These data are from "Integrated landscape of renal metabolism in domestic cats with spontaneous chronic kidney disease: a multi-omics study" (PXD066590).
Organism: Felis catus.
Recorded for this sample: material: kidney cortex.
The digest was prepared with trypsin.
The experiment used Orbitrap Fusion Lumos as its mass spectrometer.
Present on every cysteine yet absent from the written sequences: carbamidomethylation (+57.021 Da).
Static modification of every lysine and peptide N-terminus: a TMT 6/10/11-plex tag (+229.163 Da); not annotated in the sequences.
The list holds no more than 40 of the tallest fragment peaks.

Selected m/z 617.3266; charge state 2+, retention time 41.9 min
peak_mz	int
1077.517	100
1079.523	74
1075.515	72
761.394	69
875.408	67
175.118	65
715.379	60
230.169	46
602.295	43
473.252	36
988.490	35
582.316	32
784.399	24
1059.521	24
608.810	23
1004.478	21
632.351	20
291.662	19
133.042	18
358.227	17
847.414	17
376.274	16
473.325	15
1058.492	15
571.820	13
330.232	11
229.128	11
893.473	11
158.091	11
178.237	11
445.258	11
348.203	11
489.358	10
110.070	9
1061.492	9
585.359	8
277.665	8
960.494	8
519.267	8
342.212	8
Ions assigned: {"175.118": "y(1)", "519.267": "y(4)", "632.351": "y(5)", "761.394": "y(6)", "358.227": "b(1)", "473.252": "b(2)", "602.295": "b(3)", "715.379": "b(4)", "875.408": "b(5)", "988.490": "b(6)", "1059.521": "b(7)", "158.091": "y(1)-NH3", "229.128": "y(2)-NH3", "342.212": "y(3)-NH3", "330.232": "a(1)", "445.258": "a(2)", "847.414": "a(5)", "960.494": "a(6)", "608.810": "prec-NH3++", "133.042": "immonium C(cam)", "230.169": "cleaved tag"}
Peptide: QDELCLAR 99%
Formula: C48[13C]4H89N14[15N]O17S
Matched intensity: 56%
From protein: Retinol binding protein 4 (RBP4, M5AXY1)
Protein positions: 174-181
Protein's organism: Felis catus
Neutral mass: 1232.639 Da
Residues whose order the peaks leave open: none